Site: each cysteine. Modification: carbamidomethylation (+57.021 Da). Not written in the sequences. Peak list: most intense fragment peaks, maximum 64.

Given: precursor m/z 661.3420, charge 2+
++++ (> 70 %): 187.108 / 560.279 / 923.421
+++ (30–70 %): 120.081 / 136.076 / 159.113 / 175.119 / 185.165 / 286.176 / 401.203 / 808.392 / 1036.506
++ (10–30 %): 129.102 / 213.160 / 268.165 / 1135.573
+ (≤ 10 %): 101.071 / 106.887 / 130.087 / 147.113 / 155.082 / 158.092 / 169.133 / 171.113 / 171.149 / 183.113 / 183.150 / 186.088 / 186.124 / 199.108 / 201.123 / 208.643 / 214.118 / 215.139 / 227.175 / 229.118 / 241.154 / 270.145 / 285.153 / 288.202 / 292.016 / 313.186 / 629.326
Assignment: SVVLDFTPGSSGR
Estimated probability: 99%
Not ruled out: none
PTMs: none; Chemical formula: C57H92N16O20; Precursor mass error: +1.6 ppm; From protein: Protein sidekick-1 (SDK1, A0A2B4RTV5); Location: 963-975; Species: Stylophora pistillata; Residues whose order the peaks leave open: S1-V2, F6-T7, P8-G12
Peak labels:
120.081	immonium F
155.082	internal PG
158.092	y(1)-NH3
159.113	a(2)
171.113	internal TP-CO
175.119	y(1)
185.165	internal VL-CO
187.108	b(2)
199.108	internal TP
201.123	internal LD-CO
213.160	internal VL
229.118	internal LD
268.165	b(3)-H2O
286.176	b(3)
560.279	y(6)
808.392	y(8)
923.421	y(9)
1036.506	y(10)
1135.573	y(11)

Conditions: Proteins were digested with trypsin. The spectra were recorded on Q Exactive HF.